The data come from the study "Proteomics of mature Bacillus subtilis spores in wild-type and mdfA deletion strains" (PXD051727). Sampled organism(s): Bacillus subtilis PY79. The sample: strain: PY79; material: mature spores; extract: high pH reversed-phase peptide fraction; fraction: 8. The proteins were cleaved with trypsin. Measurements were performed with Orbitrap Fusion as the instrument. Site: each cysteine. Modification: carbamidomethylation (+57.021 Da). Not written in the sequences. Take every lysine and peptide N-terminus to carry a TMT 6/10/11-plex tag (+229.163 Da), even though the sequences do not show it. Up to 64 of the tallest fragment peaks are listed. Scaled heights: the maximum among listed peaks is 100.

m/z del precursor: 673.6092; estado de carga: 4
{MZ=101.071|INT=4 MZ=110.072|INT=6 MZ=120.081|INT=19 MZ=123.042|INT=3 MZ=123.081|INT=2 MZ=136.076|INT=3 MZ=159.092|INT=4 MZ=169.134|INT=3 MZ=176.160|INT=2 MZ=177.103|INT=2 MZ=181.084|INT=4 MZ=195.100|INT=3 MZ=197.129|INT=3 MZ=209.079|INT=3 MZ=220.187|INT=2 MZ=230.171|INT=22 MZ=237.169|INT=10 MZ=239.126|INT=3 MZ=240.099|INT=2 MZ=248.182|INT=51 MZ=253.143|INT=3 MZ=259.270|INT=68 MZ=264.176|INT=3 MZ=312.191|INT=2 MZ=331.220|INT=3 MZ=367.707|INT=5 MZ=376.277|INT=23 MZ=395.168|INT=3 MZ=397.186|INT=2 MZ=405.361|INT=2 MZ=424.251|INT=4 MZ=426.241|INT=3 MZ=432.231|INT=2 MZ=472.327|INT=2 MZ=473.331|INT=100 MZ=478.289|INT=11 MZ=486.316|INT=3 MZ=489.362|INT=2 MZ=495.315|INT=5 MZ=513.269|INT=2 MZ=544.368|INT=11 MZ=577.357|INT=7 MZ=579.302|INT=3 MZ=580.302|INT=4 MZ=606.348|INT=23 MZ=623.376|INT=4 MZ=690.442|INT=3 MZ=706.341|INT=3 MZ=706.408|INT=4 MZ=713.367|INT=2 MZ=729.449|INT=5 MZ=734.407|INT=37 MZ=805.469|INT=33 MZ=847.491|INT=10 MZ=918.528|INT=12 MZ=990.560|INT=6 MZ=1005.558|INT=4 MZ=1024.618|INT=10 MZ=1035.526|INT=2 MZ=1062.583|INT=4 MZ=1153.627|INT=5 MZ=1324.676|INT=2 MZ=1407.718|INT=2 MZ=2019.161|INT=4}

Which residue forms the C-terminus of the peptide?
K = lysine.

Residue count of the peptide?
Number of residues: 21.

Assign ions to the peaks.
376.277  y1
473.331  y2
237.169  y2++
544.368  y3
729.449  y5
990.560  y8
1153.627  y9
331.220  b1
478.289  b2
606.348  b3
734.407  b4
847.491  b5
918.528  b6
1005.558  b7
1062.583  b8
1324.676  b10
264.176  y3-NH3++
1407.718  b11-H2O
706.408  a4
101.071  immonium Q
120.081  immonium F
136.076  immonium Y
230.171  tag ion

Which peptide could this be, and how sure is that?
* TFQQLASGFDTIYGGFGQAPK | confident

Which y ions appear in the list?
y1, y2, y3, y5, y8 and y9.

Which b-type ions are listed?
b1, b2, b3, b4, b5, b6, b7, b8 and b10.

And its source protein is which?
Uncharacterized protein YyaL (yyaL, P37512), residues 188 to 208.

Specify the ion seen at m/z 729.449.
The signal at m/z 729.449 corresponds to y5, namely the last 5 residues (GQAPK), charge 1+.